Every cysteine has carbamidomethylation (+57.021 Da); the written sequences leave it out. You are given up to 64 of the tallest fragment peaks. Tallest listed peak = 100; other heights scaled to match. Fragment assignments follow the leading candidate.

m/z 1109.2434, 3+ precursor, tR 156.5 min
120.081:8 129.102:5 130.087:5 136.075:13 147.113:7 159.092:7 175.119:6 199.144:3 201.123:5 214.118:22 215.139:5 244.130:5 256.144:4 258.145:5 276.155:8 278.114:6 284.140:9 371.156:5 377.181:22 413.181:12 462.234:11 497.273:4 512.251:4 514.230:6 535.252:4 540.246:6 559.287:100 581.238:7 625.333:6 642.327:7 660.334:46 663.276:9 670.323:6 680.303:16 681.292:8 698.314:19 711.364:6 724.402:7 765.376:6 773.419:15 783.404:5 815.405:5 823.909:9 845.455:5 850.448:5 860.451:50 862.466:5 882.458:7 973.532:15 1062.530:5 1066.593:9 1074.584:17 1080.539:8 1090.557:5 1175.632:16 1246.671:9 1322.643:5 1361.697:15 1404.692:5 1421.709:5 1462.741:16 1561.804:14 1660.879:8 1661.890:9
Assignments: 559.287 [y4], 860.451 [y7], 660.334 [y5], 1074.584 [y9], 1175.632 [y10], 1462.741 [y13], 973.532 [y8], 773.419 [y6], 1361.697 [y12], 1561.804 [y14], 136.075 [immonium Y], 413.181 [internal PWE], 462.234 [y3], 284.140 [internal PW], 1246.671 [y11], 1661.890 [y15 iso1], 681.292 [b6-H2O], 276.155 [y2], 1660.879 [y15], 147.113 [y1], 159.092 [immonium W], 642.327 [y5-H2O], 625.333 [internal PTALNQ], 514.230 [internal TPWE], 258.145 [y2-H2O], 130.087 [y1-NH3], 129.102 [y1-H2O], 244.130 [internal VGS], 215.139 [internal TI], 201.123 [internal VT], 1404.692 [b13-H2O], 497.273 [internal PTALN], 256.144 [internal PW-CO], 199.144 [internal VV]
Matches:
* VDYYGTPTALNQVGSVVVTDATTISITPWEK (good)
Modified residues: none
Theoretical neutral mass: 3324.6766 Da
Precursor error: +9.6 ppm
Matched intensity: 66%
Order not fixed by the main ion series: V1-V16

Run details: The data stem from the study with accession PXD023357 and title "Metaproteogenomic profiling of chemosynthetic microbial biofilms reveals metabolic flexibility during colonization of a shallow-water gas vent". Sample conditions: organism: microbial mat metagenome (Epsilon- and Gammaproteobacteria); material: filamentous microbial biofilm; setting: shallow-water marine gas vent, about 3 m depth; extract: total protein, Laemmli buffer and urea, in-gel trypsin digest; method: label-free nanoLC-MS/MS, C18, Q Exactive HF, data-dependent acquisition. Proteolysis: trypsin.